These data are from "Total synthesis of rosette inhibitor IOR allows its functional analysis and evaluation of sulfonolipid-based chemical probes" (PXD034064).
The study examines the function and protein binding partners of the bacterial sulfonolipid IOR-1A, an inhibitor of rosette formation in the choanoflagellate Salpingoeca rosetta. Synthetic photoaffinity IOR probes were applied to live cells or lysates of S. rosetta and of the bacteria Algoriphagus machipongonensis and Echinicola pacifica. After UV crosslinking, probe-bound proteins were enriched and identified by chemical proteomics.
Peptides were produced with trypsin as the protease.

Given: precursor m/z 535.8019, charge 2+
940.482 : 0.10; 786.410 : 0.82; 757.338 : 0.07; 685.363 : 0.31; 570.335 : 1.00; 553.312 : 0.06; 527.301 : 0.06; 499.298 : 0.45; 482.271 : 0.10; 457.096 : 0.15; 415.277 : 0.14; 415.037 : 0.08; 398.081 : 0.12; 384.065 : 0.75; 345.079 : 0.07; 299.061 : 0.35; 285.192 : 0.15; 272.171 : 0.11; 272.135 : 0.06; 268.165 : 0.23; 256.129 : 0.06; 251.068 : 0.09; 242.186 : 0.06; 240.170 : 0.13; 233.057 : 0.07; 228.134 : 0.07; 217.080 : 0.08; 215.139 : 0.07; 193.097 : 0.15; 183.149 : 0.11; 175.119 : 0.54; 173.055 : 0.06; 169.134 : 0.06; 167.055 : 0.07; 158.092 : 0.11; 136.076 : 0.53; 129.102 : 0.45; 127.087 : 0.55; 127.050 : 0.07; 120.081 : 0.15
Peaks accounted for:
175.119: y1 +R
499.298: y4 +PLN
570.335: y5 +A
685.363: y6 +D
786.410: y7 +T
285.192: b2 +LK(+43.01)
158.092: y1-NH3
272.135: y2-NH3
482.271: y4-NH3
553.312: y5-NH3
940.482: y8-NH3
268.165: b2-NH3
217.080: int(TD)
228.134: int(LN)
Possible sequences:
* LK(+43.01)TDAPLNR (0.90)
Chemical formula: C45H79N15O15
Protein match: ubiquitinyl hydrolase 1 (PTSG_12872, F2UMB7)
Measured neutral mass: 1069.589 Da